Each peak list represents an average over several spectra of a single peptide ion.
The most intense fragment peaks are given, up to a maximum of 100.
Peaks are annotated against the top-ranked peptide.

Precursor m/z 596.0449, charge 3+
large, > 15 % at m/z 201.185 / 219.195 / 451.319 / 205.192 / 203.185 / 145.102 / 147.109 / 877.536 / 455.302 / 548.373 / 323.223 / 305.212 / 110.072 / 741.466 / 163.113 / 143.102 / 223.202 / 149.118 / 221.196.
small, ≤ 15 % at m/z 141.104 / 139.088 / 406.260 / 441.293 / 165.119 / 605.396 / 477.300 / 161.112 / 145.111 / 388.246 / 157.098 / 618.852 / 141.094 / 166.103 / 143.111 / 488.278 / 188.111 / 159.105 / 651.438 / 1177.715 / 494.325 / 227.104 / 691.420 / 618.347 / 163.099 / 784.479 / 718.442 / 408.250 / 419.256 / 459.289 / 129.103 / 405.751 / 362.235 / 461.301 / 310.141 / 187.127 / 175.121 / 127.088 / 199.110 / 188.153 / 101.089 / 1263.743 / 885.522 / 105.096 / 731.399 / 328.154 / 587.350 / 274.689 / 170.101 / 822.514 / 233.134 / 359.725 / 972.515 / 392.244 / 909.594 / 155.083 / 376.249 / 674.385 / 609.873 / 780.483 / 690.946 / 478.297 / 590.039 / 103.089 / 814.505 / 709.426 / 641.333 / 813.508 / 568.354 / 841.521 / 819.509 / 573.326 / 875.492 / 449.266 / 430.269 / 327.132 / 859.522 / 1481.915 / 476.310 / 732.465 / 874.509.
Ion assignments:
451.319,y1 +K(+304.21)
651.438,y3 +TV
780.483,y4 +E
877.536,y5 +P
690.946,y7 2+ +AK(+304.21)
406.260,b1 +(+304.21)-T
477.300,b2 +A
909.594,b3 +K(+304.21)
455.302,b3 2+
568.354,b5 2+ +PE
859.522,y5-H2O
430.269,y5-H2O 2+
459.289,b2-H2O
609.873,b6-H2O 2+
590.039,precursor-H2O 3+
305.212,tag ion
478.297,b2 M+1
Peptide: (+304.21)-TAK(+304.21)PETVK(+304.21) [firm, 99%]
Modified residues: an iTRAQ 8-plex tag on the N-terminus, an iTRAQ 8-plex tag on K3 and an iTRAQ 8-plex tag on K8
Monoisotopic mass: 1785.1128 Da
Organism: Escherichia coli
Order taken from the database: T6-V7

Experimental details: The sample is from Escherichia coli. For these spectra the fragmentation method was HCD.